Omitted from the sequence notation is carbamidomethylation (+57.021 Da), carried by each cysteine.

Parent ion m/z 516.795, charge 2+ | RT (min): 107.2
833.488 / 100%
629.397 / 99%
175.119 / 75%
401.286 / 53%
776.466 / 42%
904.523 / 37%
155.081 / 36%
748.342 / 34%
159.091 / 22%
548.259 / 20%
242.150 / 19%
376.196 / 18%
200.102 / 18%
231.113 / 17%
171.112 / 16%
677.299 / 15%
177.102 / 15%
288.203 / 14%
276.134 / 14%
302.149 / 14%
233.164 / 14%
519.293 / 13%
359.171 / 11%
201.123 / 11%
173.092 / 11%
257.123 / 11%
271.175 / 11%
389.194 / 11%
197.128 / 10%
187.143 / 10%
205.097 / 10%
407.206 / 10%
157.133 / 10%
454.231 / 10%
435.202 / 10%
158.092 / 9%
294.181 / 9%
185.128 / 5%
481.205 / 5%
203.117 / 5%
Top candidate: GAAGFIDLIR
Chance of being right: 0.99
PTMs: none
Calculated mass: 1031.5764 Da
Matched intensity: 58%
Bond coverage: 7 of 9
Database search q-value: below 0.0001
From protein: L-cysteate sulfo-lyase (cuyA, Q5LL69)
Position in protein: 294-303
Organism: Ruegeria pomeroyi
Observed mass: 1031.575 Da
Explained peaks: 175.12 is y1, 288.20 is y2, 401.29 is y3, 629.40 is y5, 776.47 is y6, 833.49 is y7, 904.52 is y8, 200.10 is b3, 257.12 is b4, 158.09 is y1-NH3, 271.18 is y2-NH3, 177.10 is internal-GF-CO, 205.10 is internal-GF, 276.13 is internal-AGF
Looks chimeric with: LGALVETIAEMNQR [z=3] - 171.11 is b2, 242.15 is b3, 548.26 is y4, 677.30 is y5, 748.34 is y6

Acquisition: Organisms in this study: Alteromonas macleodii and Ruegeria pomeroyi DSS-3. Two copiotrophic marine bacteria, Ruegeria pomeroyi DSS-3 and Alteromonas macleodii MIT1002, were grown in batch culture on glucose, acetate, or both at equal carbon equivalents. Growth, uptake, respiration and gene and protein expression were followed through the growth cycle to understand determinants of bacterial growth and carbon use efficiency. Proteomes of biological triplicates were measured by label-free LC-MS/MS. Experimental condition: strain: DSS-3; material: cells; medium: acetate. The protease used was trypsin. Instrument used: Orbitrap Fusion.